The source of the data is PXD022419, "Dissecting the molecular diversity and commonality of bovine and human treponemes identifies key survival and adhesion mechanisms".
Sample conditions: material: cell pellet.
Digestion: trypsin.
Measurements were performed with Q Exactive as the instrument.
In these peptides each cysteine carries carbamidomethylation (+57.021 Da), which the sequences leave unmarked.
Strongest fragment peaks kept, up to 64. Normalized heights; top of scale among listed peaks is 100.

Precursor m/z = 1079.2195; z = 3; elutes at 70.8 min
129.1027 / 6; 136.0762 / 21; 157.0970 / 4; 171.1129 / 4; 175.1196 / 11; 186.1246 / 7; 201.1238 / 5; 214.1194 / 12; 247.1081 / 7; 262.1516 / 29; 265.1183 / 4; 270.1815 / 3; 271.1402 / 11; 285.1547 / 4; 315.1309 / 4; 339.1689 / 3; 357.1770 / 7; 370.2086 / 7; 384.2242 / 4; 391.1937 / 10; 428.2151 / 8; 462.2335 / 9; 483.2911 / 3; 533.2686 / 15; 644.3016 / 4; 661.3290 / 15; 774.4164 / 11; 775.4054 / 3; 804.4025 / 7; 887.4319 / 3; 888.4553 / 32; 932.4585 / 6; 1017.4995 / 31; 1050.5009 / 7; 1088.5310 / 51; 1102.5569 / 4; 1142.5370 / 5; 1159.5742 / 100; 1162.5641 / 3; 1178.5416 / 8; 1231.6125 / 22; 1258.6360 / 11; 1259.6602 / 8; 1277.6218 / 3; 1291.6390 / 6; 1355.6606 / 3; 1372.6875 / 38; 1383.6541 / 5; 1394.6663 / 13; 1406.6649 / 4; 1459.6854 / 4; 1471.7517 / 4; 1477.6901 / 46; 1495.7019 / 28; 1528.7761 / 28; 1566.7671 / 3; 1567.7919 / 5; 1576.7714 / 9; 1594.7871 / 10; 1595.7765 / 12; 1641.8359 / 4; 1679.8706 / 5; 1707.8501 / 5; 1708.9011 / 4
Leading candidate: ADLGAYQNRLEYTVIGVNVAAENLQAAESR (99%)
PTMs: none
Elemental formula: C139H223N41O48
Matched intensity: 80%
Matched peaks: y11 1159.5742, y10 1088.5310, y13 1372.6875, y8 888.4553, y9 1017.4995, y2 262.1516, y15 1528.7761, b13 1495.7019, b11 1231.6125, Y immonium 136.0762, y6 661.3290, y5 533.2686, b12 1394.6663, internal VN 214.1194, internal GVN 271.1402, y1 175.1196, y7 774.4164, y12 1258.6360, b14 1594.7871, y3 391.1937, b14-H2O 1576.7714, y4 462.2335, b5 428.2151, internal GVNV 370.2086, internal VN-CO 186.1246, internal YT-H2O 247.1081, b4 357.1770, internal GV-CO 129.1027, internal TV 201.1238, y11-NH3 1142.5370, internal IGVN 384.2242, internal GV 157.0970, internal AEN 315.1309, internal LG 171.1129, internal YT 265.1183, b10 1102.5569, y14 1471.7517, y6-NH3 644.3016, internal NVA 285.1547, b4-H2O 339.1689, internal VIG 270.1815, y13-NH3 1355.6606